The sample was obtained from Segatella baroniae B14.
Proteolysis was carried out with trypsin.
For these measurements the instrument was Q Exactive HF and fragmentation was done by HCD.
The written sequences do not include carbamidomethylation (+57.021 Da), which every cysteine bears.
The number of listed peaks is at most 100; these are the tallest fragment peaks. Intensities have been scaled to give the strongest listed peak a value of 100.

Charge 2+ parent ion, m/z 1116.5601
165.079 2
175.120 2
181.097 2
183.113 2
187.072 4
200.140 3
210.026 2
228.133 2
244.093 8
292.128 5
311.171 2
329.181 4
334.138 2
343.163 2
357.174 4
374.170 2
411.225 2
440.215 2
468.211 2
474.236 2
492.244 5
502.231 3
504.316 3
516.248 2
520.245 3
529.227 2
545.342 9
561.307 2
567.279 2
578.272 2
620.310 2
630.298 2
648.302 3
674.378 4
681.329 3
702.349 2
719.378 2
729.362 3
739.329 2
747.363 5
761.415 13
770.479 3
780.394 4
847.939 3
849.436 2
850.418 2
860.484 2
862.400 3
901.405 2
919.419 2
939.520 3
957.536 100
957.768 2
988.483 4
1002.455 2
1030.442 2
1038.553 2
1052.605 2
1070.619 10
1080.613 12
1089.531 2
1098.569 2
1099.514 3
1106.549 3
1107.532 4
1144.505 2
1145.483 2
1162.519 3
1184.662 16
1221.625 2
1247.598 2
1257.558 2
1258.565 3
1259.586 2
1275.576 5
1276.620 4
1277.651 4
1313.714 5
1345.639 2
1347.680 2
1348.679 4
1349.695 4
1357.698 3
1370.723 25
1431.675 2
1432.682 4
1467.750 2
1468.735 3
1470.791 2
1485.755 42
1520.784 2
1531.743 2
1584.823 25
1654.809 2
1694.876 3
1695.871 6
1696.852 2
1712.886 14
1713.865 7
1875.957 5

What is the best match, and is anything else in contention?
GEGLYQVDGENIPVSEGSIIR
Chance of being right: 0.99

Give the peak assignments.
ion	m/z
y1	175.120
b2	187.072
internal-QV-CO	200.140
internal-QV	228.133
b3	244.093
internal-YQ	292.128
a4	329.181
internal-QVD	343.163
b4	357.174
a5	492.244
b5-H2O	502.231
b5	520.245
y5	545.342
b6-H2O	630.298
b6	648.302
y6	674.378
b7-H2O	729.362
b7	747.363
y7	761.415
y16-H2O^2	847.939
y8	860.484
b8	862.400
b9-H2O	901.405
b9	919.419
y9-H2O	939.520
y9	957.536
b10-H2O	1030.442
y10-H2O	1052.605
y10	1070.619
b11-H2O	1144.505
b11-NH3	1145.483
b11	1162.519
y11	1184.662
a12	1247.598
b12-H2O	1257.558
b12-NH3	1258.565
b12	1275.576
y12	1313.714
y13	1370.723
y14-H2O	1467.750
y14-NH3	1468.735
y14	1485.755
y15	1584.823
y16-H2O	1694.876
y16-NH3	1695.871
y16	1712.886
y17	1875.957